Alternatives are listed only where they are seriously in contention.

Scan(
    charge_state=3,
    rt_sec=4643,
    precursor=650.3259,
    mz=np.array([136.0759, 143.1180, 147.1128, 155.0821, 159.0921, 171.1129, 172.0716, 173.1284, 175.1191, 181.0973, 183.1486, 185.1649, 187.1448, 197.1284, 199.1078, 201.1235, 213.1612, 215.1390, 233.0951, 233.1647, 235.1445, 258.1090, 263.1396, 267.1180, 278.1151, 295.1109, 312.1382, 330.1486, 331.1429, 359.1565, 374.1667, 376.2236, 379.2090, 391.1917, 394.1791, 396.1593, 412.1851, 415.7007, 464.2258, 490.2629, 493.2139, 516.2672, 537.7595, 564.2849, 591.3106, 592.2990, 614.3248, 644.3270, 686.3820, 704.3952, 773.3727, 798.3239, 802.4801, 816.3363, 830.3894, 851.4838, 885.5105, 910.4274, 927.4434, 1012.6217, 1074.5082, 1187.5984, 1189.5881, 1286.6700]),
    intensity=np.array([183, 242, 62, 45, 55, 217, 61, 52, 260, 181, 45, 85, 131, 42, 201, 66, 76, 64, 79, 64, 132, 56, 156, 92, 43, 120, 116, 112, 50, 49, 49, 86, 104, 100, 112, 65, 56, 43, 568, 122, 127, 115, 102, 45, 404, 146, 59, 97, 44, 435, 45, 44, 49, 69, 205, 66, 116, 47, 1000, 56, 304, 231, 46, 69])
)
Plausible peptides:
* GLPTMYVLFPGEQHGFR: 0.90
Formula: C91H133N23O23S
Theoretical neutral mass: 1947.9665 Da
Mass error: -5.5 ppm
Share of listed intensity explained: 68%
Cleavages seen: 11 of 16
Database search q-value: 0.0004
Protein's organism: Dreissena polymorpha
Precursor neutral mass: 1947.956 Da
Residues the ladder does not order: G1-L2, P3-Y6, G15-F16
Labelled peaks:
927.4434  y8
464.2258  y8++
1074.5082  y9
175.1191  y1
143.1180  a2
1187.5984  y10
171.1129  b2
830.3894  y7
199.1078  internal PT
136.0759  imm. Y
181.0973  internal PT-H2O
263.1396  internal YV
235.1445  internal YV-CO
493.2139  internal PTMY
295.1109  internal MY
312.1382  internal PTM-H2O
516.2672  y4
394.1791  internal MYV
330.1486  internal PTM
379.2090  y3
537.7595  y9++
644.3270  y5
267.1180  internal MY-CO
376.2236  internal YVL
185.1649  internal VL-CO
233.0951  internal TM
213.1612  internal VL
1286.6700  y11
396.1593  internal TMY
412.1851  internal PGEQ
258.1090  internal EQ
155.0821  internal PG
773.3727  y6
415.7007  y7++

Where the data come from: Biological source: Dreissena polymorpha. Hemolymph centrifuged into hemocytes (Tri-reagent extraction) and plasma (acetone precipitation); short SDS-PAGE migration, single band, trypsin digestion; nanoLC C18 90 min gradient, Q Exactive HF data-dependent Top20, spectral counting. Protease used: trypsin. MS instrument: Q Exactive HF.